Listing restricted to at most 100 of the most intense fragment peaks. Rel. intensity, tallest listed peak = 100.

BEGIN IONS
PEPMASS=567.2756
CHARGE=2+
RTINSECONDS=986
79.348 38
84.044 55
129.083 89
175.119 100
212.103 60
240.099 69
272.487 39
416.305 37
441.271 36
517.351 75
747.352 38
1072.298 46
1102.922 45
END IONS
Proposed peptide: EQEDDTLKR
Assignment confidence: 90%
PTMs: none
Formula: C45H76N14O20
Calculated monoisotopic mass: 1132.5360 Da
Mass error: +0.5 ppm
Matched intensity: 46%
Backbone bonds with an ion: 3 of 8
Species: Streptococcus pneumoniae
Observed mass: 1132.537 Da
What each peak is: 175.119 -> y1; 416.305 -> y3; 517.351 -> y4; 240.099 -> b2-H2O; 84.044 -> immonium E-H2O

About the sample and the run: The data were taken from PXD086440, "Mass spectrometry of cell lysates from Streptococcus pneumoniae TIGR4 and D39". Species in the dataset: Streptococcus pneumoniae TIGR4 and Streptococcus pneumoniae D39. Conditions of this sample: strain: D39; genotype: wild type; material: cell lysate; extract: size-exclusion fractions 4-5, >10 kDa, SDS-PAGE band. Peptides were produced with trypsin as the protease. Data were collected on Q Exactive HF.